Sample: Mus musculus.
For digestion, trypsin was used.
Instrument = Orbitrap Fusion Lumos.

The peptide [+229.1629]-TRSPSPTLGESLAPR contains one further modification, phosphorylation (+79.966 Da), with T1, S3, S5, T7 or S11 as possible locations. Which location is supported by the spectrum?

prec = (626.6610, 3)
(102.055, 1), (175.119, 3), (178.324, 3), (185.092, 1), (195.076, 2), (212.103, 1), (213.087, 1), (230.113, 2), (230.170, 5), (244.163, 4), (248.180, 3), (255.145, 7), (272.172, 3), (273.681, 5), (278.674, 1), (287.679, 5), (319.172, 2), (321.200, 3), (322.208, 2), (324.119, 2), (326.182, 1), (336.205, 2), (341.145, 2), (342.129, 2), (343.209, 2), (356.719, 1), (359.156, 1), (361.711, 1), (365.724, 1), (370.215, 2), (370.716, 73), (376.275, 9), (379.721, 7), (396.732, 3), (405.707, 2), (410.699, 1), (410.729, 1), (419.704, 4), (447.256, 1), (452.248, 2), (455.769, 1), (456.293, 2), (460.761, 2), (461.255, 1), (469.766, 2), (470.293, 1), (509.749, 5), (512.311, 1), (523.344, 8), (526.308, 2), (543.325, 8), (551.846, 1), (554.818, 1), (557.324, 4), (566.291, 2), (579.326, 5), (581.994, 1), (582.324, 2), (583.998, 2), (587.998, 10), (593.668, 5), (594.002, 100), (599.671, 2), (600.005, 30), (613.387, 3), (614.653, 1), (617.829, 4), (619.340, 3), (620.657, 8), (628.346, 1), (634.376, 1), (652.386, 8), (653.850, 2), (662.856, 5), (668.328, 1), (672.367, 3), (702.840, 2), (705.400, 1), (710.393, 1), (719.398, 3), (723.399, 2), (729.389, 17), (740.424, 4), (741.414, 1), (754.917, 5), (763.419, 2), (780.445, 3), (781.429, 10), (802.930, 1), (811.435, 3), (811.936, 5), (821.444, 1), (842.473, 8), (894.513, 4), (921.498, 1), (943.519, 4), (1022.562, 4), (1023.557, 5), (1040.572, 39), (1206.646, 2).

Compatible with b3²⁺ at 287.679 and b4²⁺ at 336.205: S5. Not compatible: S3. Looking at b5²⁺ at 419.704, y9 at 943.519 and y10 at 1040.572, the match is with S5, not with T7. Putting the modification on S5 matches b2²⁺ at 244.163, b3²⁺ at 287.679 and b4²⁺ at 336.205; putting it on T1 does not. The residue carrying it is S5: [+229.1629]-TRSPS[+79.9663]PTLGESLAPR.

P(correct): 99%
Fragment assignments:
- imm(E), 102.06
- y1, 175.12
- SP internal, 185.09
- cleaved tag, 230.17
- b2²⁺, 244.16
- y2-NH3, 255.15
- y2, 272.17
- b3-H2O²⁺, 278.67
- b3²⁺, 287.68
- y3-NH3, 326.18
- b4²⁺, 336.21
- y3, 343.21
- b5-H3PO4²⁺, 370.72
- b5-H2O²⁺, 410.70
- b5²⁺, 419.70
- y4, 456.29
- b7-H3PO4²⁺, 469.77
- b2-NH3, 470.29
- b7-H2O²⁺, 509.75
- y5, 543.33
- b9-H3PO4²⁺, 554.82
- b3-NH3, 557.32
- b8-H2O²⁺, 566.29
- precursor-H3PO4³⁺, 594.00
- b10-H3PO4²⁺, 619.34
- precursor-H2O³⁺, 620.66
- b11-H3PO4²⁺, 662.86
- b10²⁺, 668.33
- y6, 672.37
- b11-H2O²⁺, 702.84
- b12-H3PO4²⁺, 719.40
- y7, 729.39
- b5-H3PO4, 740.42
- b13-H3PO4²⁺, 754.92
- y8, 842.47
- y9, 943.52
- y10-H2O, 1022.56
- y10-H2O+i, 1023.56
- y10, 1040.57
- y12-H3PO4, 1206.65